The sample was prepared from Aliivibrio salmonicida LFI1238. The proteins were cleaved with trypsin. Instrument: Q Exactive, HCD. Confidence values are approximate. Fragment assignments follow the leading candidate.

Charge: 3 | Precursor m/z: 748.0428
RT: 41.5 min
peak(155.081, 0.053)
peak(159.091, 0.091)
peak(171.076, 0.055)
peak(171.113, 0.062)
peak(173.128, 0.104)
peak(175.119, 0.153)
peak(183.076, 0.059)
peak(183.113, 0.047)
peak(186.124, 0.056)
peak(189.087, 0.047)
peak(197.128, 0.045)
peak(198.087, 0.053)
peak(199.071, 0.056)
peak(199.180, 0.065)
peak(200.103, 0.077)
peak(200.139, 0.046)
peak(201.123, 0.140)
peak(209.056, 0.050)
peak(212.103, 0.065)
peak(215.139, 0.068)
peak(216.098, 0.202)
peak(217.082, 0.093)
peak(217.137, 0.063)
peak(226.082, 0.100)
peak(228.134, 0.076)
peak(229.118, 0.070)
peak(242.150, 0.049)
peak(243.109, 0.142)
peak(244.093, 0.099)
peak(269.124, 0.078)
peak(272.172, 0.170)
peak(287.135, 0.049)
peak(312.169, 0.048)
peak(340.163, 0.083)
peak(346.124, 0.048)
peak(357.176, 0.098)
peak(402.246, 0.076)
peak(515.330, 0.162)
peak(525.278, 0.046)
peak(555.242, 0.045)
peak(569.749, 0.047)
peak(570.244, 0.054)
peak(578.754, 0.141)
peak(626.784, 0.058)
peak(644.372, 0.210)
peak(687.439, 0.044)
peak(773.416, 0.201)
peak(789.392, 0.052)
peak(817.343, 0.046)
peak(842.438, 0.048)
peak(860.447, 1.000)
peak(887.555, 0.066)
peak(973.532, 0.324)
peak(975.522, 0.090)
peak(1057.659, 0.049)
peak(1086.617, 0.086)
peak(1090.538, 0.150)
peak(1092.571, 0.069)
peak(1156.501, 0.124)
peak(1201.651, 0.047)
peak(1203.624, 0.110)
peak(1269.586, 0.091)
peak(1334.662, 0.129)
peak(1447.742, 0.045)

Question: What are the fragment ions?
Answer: 860.447 y7 | 973.532 y8 | 644.372 y5 | 216.098 int. NT | 773.416 y6 | 515.330 y4 | 175.119 y1 | 243.109 int. NAG | 578.754 b11^2 | 201.123 int. IS | 1156.501 b11 | 173.128 int. IS-28 | 357.176 int. ELN | 217.082 int. TD | 159.091 Imm-W | 1269.586 b12 | 1086.617 y9 | 340.163 b4 | 269.124 b3 | 228.134 int. LN | 402.246 y3 | 229.118 int. DL | 212.103 int. PN | 626.784 b12-17^2 | 199.071 int. TD-18 | 186.124 int. GK | 570.244 b11-17^2 | 155.081 b2 | 198.087 int. NT-18 | 312.169 a4 | 842.438 y7-18 | 346.124 int. SEE | 183.113 int. IS-18 | 1201.651 y10 | 569.749 b11-18^2 | 189.087 int. TD-28 | 525.278 b6 | 200.139 int. LN-28

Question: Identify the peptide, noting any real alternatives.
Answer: {"GPNAGKWDNTDLISEELNLR": "99%"}

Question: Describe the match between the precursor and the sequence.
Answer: The expected m/z is 748.0415, making the error +1.8 ppm.